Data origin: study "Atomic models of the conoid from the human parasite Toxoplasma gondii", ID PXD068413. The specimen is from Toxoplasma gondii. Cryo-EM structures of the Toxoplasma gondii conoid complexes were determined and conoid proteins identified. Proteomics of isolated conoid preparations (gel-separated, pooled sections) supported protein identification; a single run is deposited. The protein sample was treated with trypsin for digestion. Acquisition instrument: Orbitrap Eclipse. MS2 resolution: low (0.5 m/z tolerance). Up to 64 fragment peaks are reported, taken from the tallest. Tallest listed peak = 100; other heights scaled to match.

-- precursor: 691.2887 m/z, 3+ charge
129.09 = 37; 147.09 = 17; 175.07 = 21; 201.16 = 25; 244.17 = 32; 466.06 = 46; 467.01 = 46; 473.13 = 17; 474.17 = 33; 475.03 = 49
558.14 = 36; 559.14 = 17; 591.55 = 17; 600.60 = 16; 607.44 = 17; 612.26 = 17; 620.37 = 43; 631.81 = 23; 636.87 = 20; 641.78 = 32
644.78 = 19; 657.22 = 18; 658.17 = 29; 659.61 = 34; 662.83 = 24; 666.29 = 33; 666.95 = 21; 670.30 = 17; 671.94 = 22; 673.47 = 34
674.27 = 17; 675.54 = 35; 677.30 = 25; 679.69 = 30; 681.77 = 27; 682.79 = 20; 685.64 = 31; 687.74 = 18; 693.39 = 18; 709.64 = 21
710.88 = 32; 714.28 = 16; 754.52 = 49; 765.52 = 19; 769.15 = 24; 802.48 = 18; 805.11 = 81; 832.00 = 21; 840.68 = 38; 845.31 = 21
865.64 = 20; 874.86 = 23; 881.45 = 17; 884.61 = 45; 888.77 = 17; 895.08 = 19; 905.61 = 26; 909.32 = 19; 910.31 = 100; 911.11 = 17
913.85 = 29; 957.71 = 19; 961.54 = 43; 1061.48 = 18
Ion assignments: 175.07: y1 +R, 558.14: y4 +GYY, 961.54: y7 +C[Carbamidomethyl]DK, 675.54: y10²⁺ +EC[Carbamidomethyl]V, 710.88: y11²⁺ +A, 754.52: y12²⁺ +S, 805.11: y13²⁺ +T, 840.68: y14²⁺ +A, 957.71: y16²⁺ +M[Oxidation]S, 685.64: parent-H2O³⁺, 559.14: y4 iso1
Matches:
#1 GTM[Oxidation]SATSAEC[Carbamidomethyl]VC[Carbamidomethyl]DKGYYR	near certain, 99%
Mods: oxidation on M3, carbamidomethylation on C10 and carbamidomethylation on C12; Theoretical neutral mass: 2070.8445 Da; Bond coverage: 9 of 17; Protein match: Cysteine repeat modular protein A (TGRH88_069420, A0A7J6K144); Location: 1915-1932; Species: Toxoplasma gondii; Neutral mass: 2070.844 Da; Residues whose order the peaks leave open: G1-T2, M3-S4, E9-V11, C12-K14, G15-Y17